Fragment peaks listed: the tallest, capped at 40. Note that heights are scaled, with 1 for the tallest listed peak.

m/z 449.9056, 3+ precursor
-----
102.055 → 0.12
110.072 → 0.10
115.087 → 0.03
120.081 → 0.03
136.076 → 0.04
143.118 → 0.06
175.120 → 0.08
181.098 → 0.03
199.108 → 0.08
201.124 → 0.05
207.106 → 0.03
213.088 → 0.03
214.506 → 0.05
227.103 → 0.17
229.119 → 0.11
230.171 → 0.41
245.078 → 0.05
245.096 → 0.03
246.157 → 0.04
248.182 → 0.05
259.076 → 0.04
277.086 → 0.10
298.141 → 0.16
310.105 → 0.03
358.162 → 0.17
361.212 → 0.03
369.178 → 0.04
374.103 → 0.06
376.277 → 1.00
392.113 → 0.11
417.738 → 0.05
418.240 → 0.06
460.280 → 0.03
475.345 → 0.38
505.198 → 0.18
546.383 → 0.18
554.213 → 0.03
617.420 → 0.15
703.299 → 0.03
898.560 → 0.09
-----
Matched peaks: [(376.277, "y1 +K(tmt)"), (475.345, "y2 +V"), (546.383, "y3 +A"), (617.420, "y4 +A"), (229.119, "b2 +ID"), (358.162, "b3 +E"), (505.198, "b4 +M(ox)"), (201.124, "a2"), (199.108, "PE-CO internal"), (227.103, "PE internal"), (245.078, "DE internal"), (245.096, "M(ox)P internal"), (259.076, "EM(ox)-H2O internal"), (277.086, "EM(ox) internal"), (298.141, "PEA internal"), (369.178, "PEAA internal"), (374.103, "DEM(ox)-H2O internal"), (392.113, "DEM(ox) internal"), (102.055, "imm. E"), (230.171, "tag ion")]
Suggested sequence: IDEM(ox)PEAAVK(tmt)
How sure: 0.98
Modifications: oxidation on M4 and a TMT 6/10/11-plex tag on K10
Precursor error: -0.4 ppm
Protein: Hepatoma-derived growth factor (HDGF, P51858)
Residues: 30-39
Protein's organism: Homo sapiens
Precursor neutral mass: 1346.695 Da

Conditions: organism=Homo sapiens. Conditions of this sample: strain: iPSC line with NKX2-1 GFP and SFTPC tdTomato reporters; material: iPSC-derived alveolar epithelial type 2 cells; genotype: doxycycline-inducible KRAS G12D in AAVS1; extract: whole proteome; tmt mix: doxycycline vs vehicle. Peptides were generated by digestion with trypsin. The data come from Q Exactive HF-X. Processing: isotope clusters collapsed and converted to charge 1; other peaks left as measured.